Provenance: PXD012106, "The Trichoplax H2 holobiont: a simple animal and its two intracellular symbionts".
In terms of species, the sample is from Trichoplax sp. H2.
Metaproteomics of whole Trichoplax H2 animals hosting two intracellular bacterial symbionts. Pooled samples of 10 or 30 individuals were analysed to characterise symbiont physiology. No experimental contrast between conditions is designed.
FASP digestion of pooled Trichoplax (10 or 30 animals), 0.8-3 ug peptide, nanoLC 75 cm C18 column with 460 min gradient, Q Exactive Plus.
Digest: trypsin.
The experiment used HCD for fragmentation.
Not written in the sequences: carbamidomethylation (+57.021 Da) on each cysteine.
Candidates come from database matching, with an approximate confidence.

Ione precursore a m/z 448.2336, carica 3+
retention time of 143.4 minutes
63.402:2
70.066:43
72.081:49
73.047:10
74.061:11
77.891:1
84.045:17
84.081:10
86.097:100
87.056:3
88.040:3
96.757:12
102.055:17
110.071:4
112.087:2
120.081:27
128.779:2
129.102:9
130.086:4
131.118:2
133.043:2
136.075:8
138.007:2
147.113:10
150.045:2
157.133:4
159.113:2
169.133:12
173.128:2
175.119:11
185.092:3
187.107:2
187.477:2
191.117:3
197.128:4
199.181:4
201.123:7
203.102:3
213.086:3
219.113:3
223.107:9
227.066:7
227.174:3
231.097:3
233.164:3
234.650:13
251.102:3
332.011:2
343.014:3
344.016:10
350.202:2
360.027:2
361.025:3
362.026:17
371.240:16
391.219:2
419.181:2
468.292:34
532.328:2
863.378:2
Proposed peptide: TETLSVEDPPVR
Estimated probability: 0.75
Observed mass: 1341.679 Da
Annotated peaks: 175.119 (y1 +R), 371.240 (y3 +PV), 468.292 (y4 +P), 234.650 (y4 2+), 231.097 (b2 +TE), 213.086 (b2-H2O), 74.061 (a1), 203.102 (a2), 159.113 (internal-SV-CO), 169.133 (internal-PV-CO), 173.128 (internal-LS-CO), 187.107 (internal-SV), 197.128 (internal-PV), 201.123 (internal-LS), 70.066 (imm(P)), 72.081 (imm(V)), 84.045 (imm(E-H2O)), 86.097 (imm(L/I)), 88.040 (imm(D)), 102.055 (imm(E)), 112.087 (imm(R-NH3))